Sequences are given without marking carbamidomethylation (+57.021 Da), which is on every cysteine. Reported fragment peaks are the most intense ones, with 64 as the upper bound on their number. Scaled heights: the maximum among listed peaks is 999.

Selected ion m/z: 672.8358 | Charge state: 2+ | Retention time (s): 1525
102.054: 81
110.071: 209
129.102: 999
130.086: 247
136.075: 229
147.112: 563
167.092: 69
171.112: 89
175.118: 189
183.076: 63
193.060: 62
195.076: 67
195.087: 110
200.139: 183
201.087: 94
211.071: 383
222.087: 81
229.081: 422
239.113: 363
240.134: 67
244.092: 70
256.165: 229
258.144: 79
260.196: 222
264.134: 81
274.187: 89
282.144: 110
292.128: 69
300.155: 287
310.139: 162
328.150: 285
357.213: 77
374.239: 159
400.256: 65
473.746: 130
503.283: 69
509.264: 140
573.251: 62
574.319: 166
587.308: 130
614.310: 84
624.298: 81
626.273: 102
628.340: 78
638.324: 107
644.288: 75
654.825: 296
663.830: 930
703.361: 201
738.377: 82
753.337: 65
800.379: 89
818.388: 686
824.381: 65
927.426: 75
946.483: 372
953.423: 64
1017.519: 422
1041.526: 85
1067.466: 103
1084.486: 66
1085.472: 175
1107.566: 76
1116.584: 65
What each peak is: y1 +K at 147.112; y2 +L at 260.196; y3 +N at 374.239; y4 +E at 503.283; y5 +A at 574.319; y6 +E at 703.361; y7 +D at 818.388; y8 +K at 946.483; y8^2 at 473.746; y9 +A at 1017.519; y9^2 at 509.264; y10 +V at 1116.584; y11^2 +G at 587.308; b2 +[+42.0106]-EG at 229.081; b3 +V at 328.150; b10 at 1085.472; y1-18 at 129.102; y1-17 at 130.086; y3-17 at 357.213; y7-18 at 800.379; b2-18 at 211.071; b3-18 at 310.139; b6-18 at 624.298; b7-18 at 753.337; b8-18 at 824.381; b9-18 at 953.423; b10-18 at 1067.466; a2 at 201.087; a3 at 300.155; p-18^2 at 663.830; internal VA at 171.112; internal AK at 200.139; internal EN at 244.092; immonium E at 102.054
Interpretation: [+42.0106]-EGVAKDEAENLK
Probability correct: 85%
Close rivals: another sequence or form (prob. 15%)
Modified residues: acetylation on the N-terminus
Formula: C56H93N15O23
Calculated monoisotopic mass: 1343.6569 Da
Matched intensity: 71%
Cleavages seen: 11 of 11
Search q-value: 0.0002
Source protein: Large ribosomal subunit protein bL12 (rplL, A0A0S3UJD0)
Organism: Prevotella intermedia
Measured neutral mass: 1343.657 Da
Order not fixed by the main ion series: none

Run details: In terms of species, the sample is from Prevotella intermedia ATCC 25611 = DSM 20706. Recorded for this sample: strain: ATCC 25611; medium: brain-heart infusion and tryptic soy broth with hemin, vitamin K and cysteine; time: 24 h growth. Enzymatic digestion was performed using trypsin. Spectra from Orbitrap Fusion Lumos.